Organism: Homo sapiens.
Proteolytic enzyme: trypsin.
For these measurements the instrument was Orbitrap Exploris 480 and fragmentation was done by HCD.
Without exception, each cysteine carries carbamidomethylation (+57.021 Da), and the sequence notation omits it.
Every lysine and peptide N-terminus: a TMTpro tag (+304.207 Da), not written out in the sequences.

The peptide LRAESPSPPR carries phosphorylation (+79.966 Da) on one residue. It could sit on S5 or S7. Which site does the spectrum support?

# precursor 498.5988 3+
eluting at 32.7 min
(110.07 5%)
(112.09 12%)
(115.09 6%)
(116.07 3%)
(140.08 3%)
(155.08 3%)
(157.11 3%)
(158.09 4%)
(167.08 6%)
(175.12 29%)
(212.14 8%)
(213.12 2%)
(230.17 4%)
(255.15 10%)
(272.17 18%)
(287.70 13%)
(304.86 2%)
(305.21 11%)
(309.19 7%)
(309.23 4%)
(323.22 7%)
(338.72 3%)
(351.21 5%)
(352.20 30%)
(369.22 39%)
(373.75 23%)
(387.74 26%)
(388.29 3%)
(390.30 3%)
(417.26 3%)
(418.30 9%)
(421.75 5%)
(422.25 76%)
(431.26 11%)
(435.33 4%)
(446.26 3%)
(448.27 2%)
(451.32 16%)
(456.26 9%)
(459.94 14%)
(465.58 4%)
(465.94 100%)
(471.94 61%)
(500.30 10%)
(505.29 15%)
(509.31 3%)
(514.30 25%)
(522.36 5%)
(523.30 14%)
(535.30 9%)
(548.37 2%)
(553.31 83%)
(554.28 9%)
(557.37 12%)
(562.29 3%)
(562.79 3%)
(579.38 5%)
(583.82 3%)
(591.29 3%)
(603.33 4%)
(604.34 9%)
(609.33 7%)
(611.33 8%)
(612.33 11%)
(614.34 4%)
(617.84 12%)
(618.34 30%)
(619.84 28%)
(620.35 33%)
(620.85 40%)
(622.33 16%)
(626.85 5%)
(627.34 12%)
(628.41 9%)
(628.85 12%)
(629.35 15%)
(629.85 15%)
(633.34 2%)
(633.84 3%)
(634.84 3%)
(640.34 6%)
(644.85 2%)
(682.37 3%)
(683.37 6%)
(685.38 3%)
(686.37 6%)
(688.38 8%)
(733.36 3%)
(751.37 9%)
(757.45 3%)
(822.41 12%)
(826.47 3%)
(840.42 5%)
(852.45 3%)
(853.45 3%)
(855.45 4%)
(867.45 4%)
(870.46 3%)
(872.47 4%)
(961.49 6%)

A fit to y4 at 456.26 and y5 at 553.31 is obtained with S5 and not with S7. The site is S5, and the peptide is written LRAES(+79.97)PSPPR.

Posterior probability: 99%
Peaks accounted for: immonium R-17 112.09, y1-18 157.11, y1-17 158.09, y1 175.12, y2-17 255.15, y2 272.17, b2^2 287.70, tag ion 305.21, b3^2 323.22, y3-18 351.21, y3-17 352.20, y3 369.22, b4^2 387.74, a1 390.30, b1 418.30, b5-98^2 422.25, y4 456.26, precursor-98^3 465.94, b7-98^2 514.30, y5-18 535.30, y5 553.31, b7-18^2 554.28, b2-17 557.37, y6-98 622.33, b3-17 628.41, y7-98 751.37, b4-17 757.45, y8-98 822.41